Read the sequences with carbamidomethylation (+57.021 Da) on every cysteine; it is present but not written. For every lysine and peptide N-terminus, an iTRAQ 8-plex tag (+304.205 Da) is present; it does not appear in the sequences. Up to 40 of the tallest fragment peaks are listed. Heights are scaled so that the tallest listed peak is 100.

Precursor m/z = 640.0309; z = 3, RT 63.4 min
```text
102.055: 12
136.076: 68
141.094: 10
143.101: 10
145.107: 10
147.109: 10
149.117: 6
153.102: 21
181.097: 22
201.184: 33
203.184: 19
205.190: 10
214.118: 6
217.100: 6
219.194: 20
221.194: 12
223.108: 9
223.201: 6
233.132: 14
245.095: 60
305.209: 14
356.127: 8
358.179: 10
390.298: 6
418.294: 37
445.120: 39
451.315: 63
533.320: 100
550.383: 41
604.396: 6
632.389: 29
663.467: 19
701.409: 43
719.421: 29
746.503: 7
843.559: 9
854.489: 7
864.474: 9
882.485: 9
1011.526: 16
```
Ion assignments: {"y1": 451.315, "y2": 550.383, "y3": 663.467, "b1": 418.294, "b2": 533.320, "b3": 632.389, "b4": 719.421, "b5": 882.485, "b6": 1011.526, "y4-CH4SO": 746.503, "y5-CH4SO": 843.559, "b4-H2O": 701.409, "b5-H2O": 864.474, "a1": 390.298, "a3": 604.396, "a5": 854.489, "int PM(ox)-CO": 217.100, "int PM(ox)": 245.095, "int PM(ox)I": 358.179, "imm E": 102.055, "imm Y": 136.076, "cleaved tag": 305.209}
Sequences that fit:
- LDVSYEPM(ox)IVK	firm
PTMs: oxidation on M8 | Calculated monoisotopic mass: 1917.0743 Da | Precursor mass error: -1.8 ppm | Backbone bonds with an ion: 9 of 10 | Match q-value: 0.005 | Neutral mass: 1917.071 Da | Order not shown by the fragments: P7-M8

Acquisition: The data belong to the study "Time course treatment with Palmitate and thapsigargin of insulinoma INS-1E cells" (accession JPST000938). Sample: Rattus rattus. Sample details: material: INS-1E insulinoma cells; strain: INS-1E. Protease used: trypsin. Instrument used: LTQ Orbitrap Velos. Fragmentation used: HCD.